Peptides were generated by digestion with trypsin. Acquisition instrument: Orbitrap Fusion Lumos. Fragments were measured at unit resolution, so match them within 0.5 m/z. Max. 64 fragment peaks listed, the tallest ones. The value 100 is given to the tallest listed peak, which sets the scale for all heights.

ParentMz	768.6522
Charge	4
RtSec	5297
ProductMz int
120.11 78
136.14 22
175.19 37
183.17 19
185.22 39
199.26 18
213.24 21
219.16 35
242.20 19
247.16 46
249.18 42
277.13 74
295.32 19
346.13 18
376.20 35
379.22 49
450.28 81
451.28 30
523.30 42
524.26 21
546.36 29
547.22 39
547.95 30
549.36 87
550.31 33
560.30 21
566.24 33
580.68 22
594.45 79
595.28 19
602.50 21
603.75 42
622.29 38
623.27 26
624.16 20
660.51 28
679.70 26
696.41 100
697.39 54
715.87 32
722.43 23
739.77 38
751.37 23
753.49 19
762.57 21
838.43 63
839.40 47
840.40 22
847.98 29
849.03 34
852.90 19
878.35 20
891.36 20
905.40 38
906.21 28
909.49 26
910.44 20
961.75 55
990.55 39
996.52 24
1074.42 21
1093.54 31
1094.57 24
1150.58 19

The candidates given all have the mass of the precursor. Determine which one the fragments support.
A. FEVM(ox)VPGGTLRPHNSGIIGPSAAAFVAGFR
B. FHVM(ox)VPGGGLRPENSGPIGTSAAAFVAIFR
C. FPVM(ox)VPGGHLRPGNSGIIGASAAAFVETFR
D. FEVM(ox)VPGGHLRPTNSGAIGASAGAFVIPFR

A (FEVM(ox)VPGGTLRPHNSGIIGPSAAAFVAGFR). Series b and y, matched ions: 23 for A, 5 for B, 5 for C and 11 for D.

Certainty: confident
Labelled peaks:
175.19  y1
379.22  y3
450.28  y4
549.36  y5
696.41  y6
838.43  y8
909.49  y9
996.52  y10
1093.54  y11
1150.58  y12
277.13  b2
376.20  b3
523.30  b4
622.29  b5
602.50  b11++
566.24  b16+++
905.40  b17++
603.75  b17+++
961.75  b18++
660.51  b19+++
249.18  a2
547.22  b15+++ or y11++
120.11  imm F
451.28  y4 isotope
550.31  y5 isotope
697.39  y6 isotope
1094.57  y11 isotope